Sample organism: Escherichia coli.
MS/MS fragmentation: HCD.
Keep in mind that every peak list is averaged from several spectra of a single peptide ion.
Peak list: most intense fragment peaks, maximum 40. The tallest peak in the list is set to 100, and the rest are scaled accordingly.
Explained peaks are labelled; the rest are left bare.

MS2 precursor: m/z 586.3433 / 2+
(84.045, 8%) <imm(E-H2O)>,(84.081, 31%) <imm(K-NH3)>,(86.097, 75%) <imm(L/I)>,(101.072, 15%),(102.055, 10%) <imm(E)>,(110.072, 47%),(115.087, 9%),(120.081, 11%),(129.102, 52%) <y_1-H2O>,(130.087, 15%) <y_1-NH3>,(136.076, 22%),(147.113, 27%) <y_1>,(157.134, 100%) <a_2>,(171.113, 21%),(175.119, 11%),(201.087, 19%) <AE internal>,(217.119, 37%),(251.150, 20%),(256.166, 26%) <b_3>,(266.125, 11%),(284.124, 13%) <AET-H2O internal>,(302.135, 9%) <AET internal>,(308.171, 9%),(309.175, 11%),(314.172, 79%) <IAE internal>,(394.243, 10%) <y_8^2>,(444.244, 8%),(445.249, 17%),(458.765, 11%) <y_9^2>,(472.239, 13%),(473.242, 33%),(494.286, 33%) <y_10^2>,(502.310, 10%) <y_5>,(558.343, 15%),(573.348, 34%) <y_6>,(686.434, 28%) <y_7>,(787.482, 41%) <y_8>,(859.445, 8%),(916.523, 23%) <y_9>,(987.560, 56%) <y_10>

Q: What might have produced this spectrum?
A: {"AIAETLAARGAK": "99%"}

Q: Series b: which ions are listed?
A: b3.

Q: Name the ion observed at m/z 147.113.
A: mz=147.113; ion=y_1; description=the last residue (K), charge 1+

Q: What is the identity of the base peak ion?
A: Peak at m/z 157.134, assigned a_2: the first 2 residues (AI), charge 1+, minus CO.